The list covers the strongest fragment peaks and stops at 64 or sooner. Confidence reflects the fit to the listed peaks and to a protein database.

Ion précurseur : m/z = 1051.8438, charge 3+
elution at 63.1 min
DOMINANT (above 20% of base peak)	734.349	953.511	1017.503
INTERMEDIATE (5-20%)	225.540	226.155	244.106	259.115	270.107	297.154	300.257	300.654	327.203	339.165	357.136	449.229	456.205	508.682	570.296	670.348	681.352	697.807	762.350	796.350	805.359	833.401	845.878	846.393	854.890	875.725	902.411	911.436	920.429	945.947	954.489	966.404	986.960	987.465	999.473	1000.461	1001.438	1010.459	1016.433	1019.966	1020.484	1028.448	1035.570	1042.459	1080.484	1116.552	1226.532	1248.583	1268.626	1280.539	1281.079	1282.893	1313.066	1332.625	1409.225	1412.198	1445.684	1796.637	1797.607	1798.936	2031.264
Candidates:
* VSGPDPKPGSNCSPAQSVLSEVPSVPTNGM(ox)AK (0.90)
Modified residues: oxidation on M30
Formula: C132H217N37O48S2
Monoisotopic mass: 3152.5118 Da
Share of listed intensity explained: 54%
Bond coverage: 12 of 31
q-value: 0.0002
Source protein: Ubiquitin-like modifier-activating enzyme 1 (UBA1, P22314)
Residues whose order the peaks leave open: V1-D5, P6-K7, P8-S13, P14-A15, Q16-S17, S20-E21, P26-K32
Fragment annotation:
ion	m/z
y10+	1017.503
y7+	734.349
b5+	456.205
PAQ internal	297.154
y11+	1116.552
b17-H2O++	796.350
y7-CH4SO+	670.348
y13+	1332.625
PK internal	226.155
b18-H2O++	845.878
b13+	1226.532
b18-NH3++	846.393
b17++	805.359
b19++	911.436
b21-H2O++	1010.459
b18++	854.890
b20-H2O++	945.947
SGPD internal	357.136
y8+	833.401
GPD internal	270.107
y10-NH3+	1000.461
y10-H2O+	999.473
b15++	697.807
b7+	681.352
y9+	920.429

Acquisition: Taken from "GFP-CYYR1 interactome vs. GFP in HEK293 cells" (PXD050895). Material from Homo sapiens was analysed. Experimental condition: strain: HEK293; material: cell lysate; extract: GFP-Trap affinity pull-down. Digested with trypsin. The measurements used Q Exactive HF-X as the mass spectrometer and HCD for fragmentation.